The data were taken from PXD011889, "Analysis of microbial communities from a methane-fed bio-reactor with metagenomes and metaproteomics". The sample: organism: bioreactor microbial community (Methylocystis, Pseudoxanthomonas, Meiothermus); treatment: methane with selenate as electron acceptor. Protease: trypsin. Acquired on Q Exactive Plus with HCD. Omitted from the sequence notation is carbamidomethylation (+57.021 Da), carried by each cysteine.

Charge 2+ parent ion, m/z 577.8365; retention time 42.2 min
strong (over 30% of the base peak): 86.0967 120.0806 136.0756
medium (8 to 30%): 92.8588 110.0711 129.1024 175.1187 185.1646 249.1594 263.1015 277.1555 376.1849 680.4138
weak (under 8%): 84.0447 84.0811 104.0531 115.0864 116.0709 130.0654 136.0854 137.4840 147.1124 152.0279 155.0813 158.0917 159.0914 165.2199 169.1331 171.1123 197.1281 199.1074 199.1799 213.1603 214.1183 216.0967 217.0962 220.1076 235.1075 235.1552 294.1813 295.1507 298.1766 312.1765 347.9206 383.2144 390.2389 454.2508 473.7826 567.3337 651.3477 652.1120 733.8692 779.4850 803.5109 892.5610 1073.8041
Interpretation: FDLVLLAAHR
Est. probability: 0.99
Other contenders: -
Molecular formula: C54H87N15O13
Error: -2.0 ppm
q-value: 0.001
Precursor neutral mass: 1153.658 Da
Stretches of unproven order: F1-D2
Interpreted peaks:
immonium L/I 86.0967
immonium F 120.0806
y1 175.1187
b3 376.1849
y6 680.4138
b2 263.1015
immonium H 110.0711
internal LV-CO 185.1646
y4 454.2508
y5 567.3337
a2 235.1075
y7 779.4850
y1-NH3 158.0917
y2-NH3 295.1507
y3 383.2144
internal LV 213.1603
y8 892.5610
y2 312.1765